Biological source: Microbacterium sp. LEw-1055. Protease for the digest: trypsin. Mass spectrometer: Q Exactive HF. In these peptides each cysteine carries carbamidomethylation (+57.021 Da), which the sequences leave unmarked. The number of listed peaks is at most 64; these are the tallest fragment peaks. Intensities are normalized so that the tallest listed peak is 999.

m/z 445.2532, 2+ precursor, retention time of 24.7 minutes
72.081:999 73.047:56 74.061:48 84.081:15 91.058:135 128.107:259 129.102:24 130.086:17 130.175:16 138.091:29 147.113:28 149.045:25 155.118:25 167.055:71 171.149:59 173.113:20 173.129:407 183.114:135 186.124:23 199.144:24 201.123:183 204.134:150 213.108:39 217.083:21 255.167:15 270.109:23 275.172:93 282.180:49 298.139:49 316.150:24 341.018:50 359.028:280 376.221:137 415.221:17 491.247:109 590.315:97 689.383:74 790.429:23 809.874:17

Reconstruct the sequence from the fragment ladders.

The precursor is at m/z 445.2532, its charge is 2+, and its neutral mass is 888.492 Da.

Take water plus a proton (19.018) as the start and read the y series from the C-terminus:
y1 147.113: +128.095 = K
y2 204.134: +57.021 = G
y3 275.172: +71.038 = A
y4 376.221: +101.049 = T
y5 491.247: +115.026 = D
y6 590.315: +99.068 = V
y7 689.383: +99.068 = V
y8 790.429: +101.046 = T
Gap from the last y ion to MH+: 99.07 = V

The matched sequence, VTVVDTAGK, has a theoretical mass of 888.492 Da.

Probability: 0.99
Ions assigned: [(72.08, "imm V"), (173.13, "a2"), (201.12, "b2"), (204.13, "y2"), (376.22, "y4"), (183.11, "b2-H2O"), (491.25, "y5"), (590.32, "y6"), (275.17, "y3"), (689.38, "y7"), (171.15, "int. VV-CO"), (282.18, "b3-H2O"), (298.14, "int. VDT-H2O"), (74.06, "imm T"), (147.11, "y1"), (316.15, "int. VDT"), (199.14, "int. VV"), (129.10, "y1-H2O"), (186.12, "y2-H2O"), (790.43, "y8"), (217.08, "int. DT"), (415.22, "int. TVVD"), (130.09, "y1-NH3"), (84.08, "imm K-NH3")]